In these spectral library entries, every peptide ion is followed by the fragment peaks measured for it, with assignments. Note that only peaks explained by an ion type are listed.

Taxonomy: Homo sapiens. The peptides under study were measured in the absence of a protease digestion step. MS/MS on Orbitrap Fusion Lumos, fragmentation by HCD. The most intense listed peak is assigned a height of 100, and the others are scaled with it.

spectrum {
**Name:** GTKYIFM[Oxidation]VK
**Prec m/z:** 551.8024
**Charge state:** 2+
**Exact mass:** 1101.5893
peak_mz      rel. int.    Annotation
======================================
120.081      6            immonium F
129.102      100          y1-H2O
130.086      3            y1-NH3
131.082      6            a2
136.076      6            immonium Y
147.113      9            y1
159.077      7            b2
230.150      5            internal TK
246.181      7            y2
269.161      10           b3-H2O
277.155      3            internal YI
287.171      7            b3
292.166      4            internal KY
329.218      4            y3-CH4SO
393.217      8            y3
408.195      3            internal IFM[Oxidation]
422.240      4            a4
424.223      3            internal YIF
432.224      9            b4-H2O
440.769      6            y7-CH4SO++
450.235      17           b4
464.255      8            y7-NH3++
472.768      28           y7++
476.287      10           y4-CH4SO
507.263      4            internal IFM[Oxidation]V
519.803      33           prec-CH4SO++
523.292      4            y8++
540.285      33           y4
542.797      15           prec-H2O++
563.319      7            b5
571.258      5            internal YIFM[Oxidation]
589.371      17           y5-CH4SO
653.370      48           y5
710.391      4            b6
752.435      44           y6-CH4SO
793.429      3            b7-CH4SO
816.433      82           y6
880.532      8            y7-CH4SO
944.527      12           y7
}
Match confidence: almost certain

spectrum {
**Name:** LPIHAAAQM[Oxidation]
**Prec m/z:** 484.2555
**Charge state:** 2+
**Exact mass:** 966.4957
peak_mz      rel. int.    Annotation
======================================
110.071      32           immonium H
166.054      100          y1
183.149      25           a2
211.144      17           b2
276.101      17           y2-H2O
277.085      33           y2-NH3
419.200      33           y8-NH3++
461.287      21           b4
532.327      19           b5
603.360      16           b6
674.399      43           b7
802.459      37           b8
837.392      18           y8-NH3
}
Match confidence: almost certain

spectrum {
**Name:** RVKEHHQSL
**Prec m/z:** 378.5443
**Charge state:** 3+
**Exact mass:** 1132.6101
peak_mz      rel. int.    Annotation
======================================
110.071      64           immonium H
132.102      33           y1
201.123      9            y2-H2O
219.134      24           y2
228.182      11           a2
256.177      8            b2
266.125      11           internal HQ
275.125      19           internal HH
325.691      17           b5++
372.869      13           prec-NH3+++
384.271      12           b3
385.214      34           b6-H2O++
394.220      100          b6++
449.737      13           b7-NH3++
458.249      33           b7++
484.247      8            y4
492.759      18           b8-H2O++
501.766      22           b8++
513.314      7            b4
622.380      14           a5
650.374      30           b5
787.431      7            b6
}
Match confidence: almost certain

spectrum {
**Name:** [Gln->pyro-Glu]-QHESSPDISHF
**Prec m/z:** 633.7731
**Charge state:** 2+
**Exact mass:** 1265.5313
peak_mz      rel. int.    Annotation
======================================
110.071      41           immonium H
120.081      15           immonium F
221.103      36           a2
225.098      9            internal SH
249.098      100          b2
285.135      9            y2-H2O
303.145      49           y2
350.145      12           a3
378.141      65           b3
390.178      30           y3
447.163      10           b4-H2O
465.173      21           b4
503.258      14           y4
524.210      9            a5
534.194      35           b5-H2O
542.229      9            b10-H2O++
550.263      11           internal PDISH
551.234      7            b10++
552.205      19           b5
624.766      10           prec-H2O++
715.341      59           y6
746.275      5            b7-H2O
764.286      18           b7
802.371      25           y7
871.391      8            y8-H2O
889.404      43           y8
946.391      28           b9-H2O
964.404      11           b9
1000.436     10           y9-H2O
1018.445     31           y9
}
Match confidence: almost certain

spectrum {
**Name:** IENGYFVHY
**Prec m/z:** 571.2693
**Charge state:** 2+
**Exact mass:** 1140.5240
peak_mz      rel. int.    Annotation
======================================
110.072      26           immonium H
120.081      36           immonium F
136.076      52           immonium Y
182.081      13           y1
215.139      100          a2
243.134      53           b2
283.145      25           y4++
319.140      96           y2
335.135      16           internal NGY
384.203      7            internal FVH
418.210      20           y3
565.279      19           y4
728.343      12           y5
785.358      22           y6
882.382      12           y7-NH3
899.405      69           y7
1010.432     8            y8-H2O
1011.430     17           y8-NH3
1028.447     36           y8
}
Match confidence: almost certain